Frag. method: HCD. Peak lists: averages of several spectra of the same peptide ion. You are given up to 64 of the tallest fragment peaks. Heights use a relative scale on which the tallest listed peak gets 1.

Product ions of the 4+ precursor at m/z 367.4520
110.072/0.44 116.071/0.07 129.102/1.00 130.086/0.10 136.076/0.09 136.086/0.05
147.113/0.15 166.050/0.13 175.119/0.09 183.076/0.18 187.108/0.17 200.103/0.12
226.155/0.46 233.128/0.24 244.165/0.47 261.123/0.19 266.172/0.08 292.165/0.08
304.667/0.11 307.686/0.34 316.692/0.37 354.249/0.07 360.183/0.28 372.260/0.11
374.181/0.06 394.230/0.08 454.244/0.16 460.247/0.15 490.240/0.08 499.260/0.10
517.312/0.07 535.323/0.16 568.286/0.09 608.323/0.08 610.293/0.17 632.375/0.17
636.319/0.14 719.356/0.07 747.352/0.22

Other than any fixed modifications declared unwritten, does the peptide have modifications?
Modifications to report: none.

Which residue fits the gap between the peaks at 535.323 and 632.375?
A residue mass of 97.053, that of proline (P), matches the observed gap of 97.052.

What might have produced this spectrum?
1. AQDVQRHPYKPK (very strong)

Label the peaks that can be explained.
| m/z | ion |
|---|---|
| 147.113 | y1 +K |
| 244.165 | y2 +P |
| 372.260 | y3 +K |
| 535.323 | y4 +Y |
| 632.375 | y5 +P |
| 316.692 | y5(2+) |
| 200.103 | b2 +AQ |
| 129.102 | y1-18 |
| 130.086 | y1-17 |
| 226.155 | y2-18 |
| 354.249 | y3-18 |
| 517.312 | y4-18 |
| 183.076 | b2-17 |
| 499.260 | internal DVQR |
| 110.072 | immonium H |
| 136.076 | immonium Y |